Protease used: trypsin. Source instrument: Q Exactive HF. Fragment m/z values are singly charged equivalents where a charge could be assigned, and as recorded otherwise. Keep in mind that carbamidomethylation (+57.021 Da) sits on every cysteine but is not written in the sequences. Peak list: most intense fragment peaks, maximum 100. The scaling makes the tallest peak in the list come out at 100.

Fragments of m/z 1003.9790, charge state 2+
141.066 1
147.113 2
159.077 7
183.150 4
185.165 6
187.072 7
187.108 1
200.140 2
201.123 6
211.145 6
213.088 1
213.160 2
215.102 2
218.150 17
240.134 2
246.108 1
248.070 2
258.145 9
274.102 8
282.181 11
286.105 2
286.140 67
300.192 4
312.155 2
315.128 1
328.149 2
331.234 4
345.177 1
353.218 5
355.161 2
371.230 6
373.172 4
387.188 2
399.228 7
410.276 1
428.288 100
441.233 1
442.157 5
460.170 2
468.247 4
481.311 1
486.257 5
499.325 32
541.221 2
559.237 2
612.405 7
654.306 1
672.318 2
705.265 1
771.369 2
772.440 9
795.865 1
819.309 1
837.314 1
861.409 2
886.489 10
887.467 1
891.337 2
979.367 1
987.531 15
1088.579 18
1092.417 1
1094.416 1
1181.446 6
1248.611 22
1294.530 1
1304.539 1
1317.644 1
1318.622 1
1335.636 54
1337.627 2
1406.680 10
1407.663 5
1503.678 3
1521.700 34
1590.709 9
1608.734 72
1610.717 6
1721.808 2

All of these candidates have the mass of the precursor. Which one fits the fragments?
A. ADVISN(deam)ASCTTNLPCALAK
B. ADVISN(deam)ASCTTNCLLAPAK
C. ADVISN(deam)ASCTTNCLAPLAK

C, sequence ADVISN(deam)ASCTTNCLAPLAK. Series b and y, matched ions: 19 for A, 20 for B and 22 for C.

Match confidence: 0.98
Matched peaks:
- 428.29: y4+
- 1608.73: y15+
- 286.14: b3+
- 1335.64: y12+
- 1521.70: y14+
- 499.33: y5+
- 1248.61: y11+
- 1088.58: y10+
- 218.15: y2+
- 987.53: y9+
- 282.18: int LAP
- 1406.68: y13+
- 886.49: y8+
- 772.44: y7+
- 258.15: a3+
- 274.10: int SN(deam)A
- 612.41: y6+
- 159.08: a2+
- 187.07: b2+
- 399.23: b4+
- 185.17: int VI-CO
- 371.23: a4+
- 211.15: int PL
- 201.12: y2-NH3+
- 486.26: b5+
- 353.22: int APLA
- 300.19: int VIS
- 183.15: int PL-CO
- 331.23: y3+
- 468.25: b5-H2O+
- 387.19: int ISN(deam)A
- 672.32: b7+
- 1721.81: y16+
- 147.11: y1+
- 213.16: int VI
- 248.07: int SC
- 861.41: y16++
- 215.10: int DV
- 200.14: y2-H2O+
- 1318.62: y12-NH3+
- 410.28: y4-H2O+
- 795.87: y15-H2O++
- 654.31: b7-H2O+
- 187.11: int DV-CO